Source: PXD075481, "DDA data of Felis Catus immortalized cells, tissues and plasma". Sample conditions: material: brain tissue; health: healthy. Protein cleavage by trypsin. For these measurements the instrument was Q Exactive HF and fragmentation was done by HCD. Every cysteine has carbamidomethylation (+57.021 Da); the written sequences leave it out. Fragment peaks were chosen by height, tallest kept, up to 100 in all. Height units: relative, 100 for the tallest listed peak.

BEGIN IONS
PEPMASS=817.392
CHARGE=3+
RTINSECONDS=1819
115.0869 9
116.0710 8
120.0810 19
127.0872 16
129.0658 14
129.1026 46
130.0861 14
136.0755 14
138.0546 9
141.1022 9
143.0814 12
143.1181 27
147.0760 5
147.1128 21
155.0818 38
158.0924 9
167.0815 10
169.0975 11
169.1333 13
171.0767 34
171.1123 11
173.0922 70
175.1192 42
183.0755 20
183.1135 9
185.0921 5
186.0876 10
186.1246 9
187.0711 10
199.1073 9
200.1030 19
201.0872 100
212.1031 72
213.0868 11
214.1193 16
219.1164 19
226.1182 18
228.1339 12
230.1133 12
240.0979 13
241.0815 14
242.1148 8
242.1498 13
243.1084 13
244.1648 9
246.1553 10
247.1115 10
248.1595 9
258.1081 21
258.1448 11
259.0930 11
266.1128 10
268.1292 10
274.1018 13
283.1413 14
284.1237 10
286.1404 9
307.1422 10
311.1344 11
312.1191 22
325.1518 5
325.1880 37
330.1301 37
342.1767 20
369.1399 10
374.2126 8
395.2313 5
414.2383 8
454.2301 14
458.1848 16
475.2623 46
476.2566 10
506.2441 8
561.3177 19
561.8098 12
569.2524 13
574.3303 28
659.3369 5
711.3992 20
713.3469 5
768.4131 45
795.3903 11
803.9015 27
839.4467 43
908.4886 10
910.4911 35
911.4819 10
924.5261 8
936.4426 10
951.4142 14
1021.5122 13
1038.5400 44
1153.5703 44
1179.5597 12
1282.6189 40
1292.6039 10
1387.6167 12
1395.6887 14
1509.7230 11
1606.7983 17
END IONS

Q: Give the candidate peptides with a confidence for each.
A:
1. AEEAGIGDTPNLEDQAAGHVTQAR, firm

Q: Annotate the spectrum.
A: {"115.0869": "AA-CO internal", "129.0658": "AG internal", "143.0814": "AA internal", "143.1181": "GI-CO internal", "158.0924": "y1-NH3", "171.1123": "GI internal", "173.0922": "a2", "175.1192": "y1", "183.0755": "b2-H2O", "199.1073": "TP internal", "200.1030": "QA internal", "201.0872": "b2", "212.1031": "PN internal", "228.1339": "NL internal", "230.1133": "TQ internal", "240.0979": "EAG-H2O internal", "241.0815": "EE-H2O internal", "242.1498": "AGI internal", "246.1553": "y2", "258.1081": "EAG internal", "259.0930": "EE internal", "274.1018": "GDT internal", "286.1404": "IGD internal", "312.1191": "b3-H2O", "325.1880": "PNL internal", "330.1301": "b3", "374.2126": "y3", "454.2301": "PNLE internal", "458.1848": "b5", "475.2623": "y4", "569.2524": "PNLED internal", "574.3303": "y5", "711.3992": "y6", "768.4131": "y7", "795.3903": "y15-NH3(2+)", "803.9015": "y15(2+)", "839.4467": "y8", "910.4911": "y9", "1021.5122": "y10-NH3", "1038.5400": "y10", "1153.5703": "y11", "1282.6189": "y12", "1395.6887": "y13", "1509.7230": "y14", "1606.7983": "y15"}

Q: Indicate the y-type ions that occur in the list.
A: y1, y2, y3, y4, y5, y6, y7, y8, y9, y10, y11, y12, y13, y14 and y15.

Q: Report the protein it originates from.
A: Microtubule-associated protein (MAPT, A0ABI7XER1), residues 106 to 129.

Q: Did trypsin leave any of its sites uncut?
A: The peptide contains none.